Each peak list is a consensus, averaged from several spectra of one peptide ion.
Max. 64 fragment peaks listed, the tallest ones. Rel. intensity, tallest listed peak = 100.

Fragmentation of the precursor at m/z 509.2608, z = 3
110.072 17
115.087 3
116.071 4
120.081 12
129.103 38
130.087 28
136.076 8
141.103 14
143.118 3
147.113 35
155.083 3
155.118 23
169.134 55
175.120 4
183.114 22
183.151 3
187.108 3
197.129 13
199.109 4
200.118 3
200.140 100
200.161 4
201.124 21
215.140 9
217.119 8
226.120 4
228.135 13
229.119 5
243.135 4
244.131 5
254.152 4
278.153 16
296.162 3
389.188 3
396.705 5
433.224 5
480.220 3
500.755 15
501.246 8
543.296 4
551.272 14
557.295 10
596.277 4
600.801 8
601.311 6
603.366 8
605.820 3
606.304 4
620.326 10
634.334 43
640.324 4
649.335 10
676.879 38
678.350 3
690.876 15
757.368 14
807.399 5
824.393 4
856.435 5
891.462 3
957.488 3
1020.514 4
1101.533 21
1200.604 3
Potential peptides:
- N(deam)IPVGSTVHNVEMK (confidence 99%)
Calculated mass: 1524.7606 Da | Share of listed intensity explained: 36% | Bonds covered: 9 of 13 | Protein: Large ribosomal subunit protein uL2 (rplB, P60422) | Residues: 134-147 | Organism: Escherichia coli | Residues whose order the peaks leave open: N1-I2, G5-S6, H9-N10, V11-E12
Fragment annotation: 147.11: y1; 278.15: y2; 757.37: y6; 856.44: y7; 957.49: y8; 1101.53: y10; 551.27: y10++; 1200.60: y11; 600.80: y11++; 649.34: y12++; 433.22: y12+++; 229.12: b2; 1020.51: b10; 129.10: y1-H2O; 130.09: y1-NH3; 389.19: y3-H2O; 640.32: y12-H2O++; 201.12: a2; 226.12: VGS-H2O internal; 244.13: VGS internal; 254.15: PVG internal; 480.22: HNVE internal; 110.07: H immonium; 601.31: y11++ isotope

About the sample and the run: The material is from Escherichia coli. MS2 fragmentation method: HCD.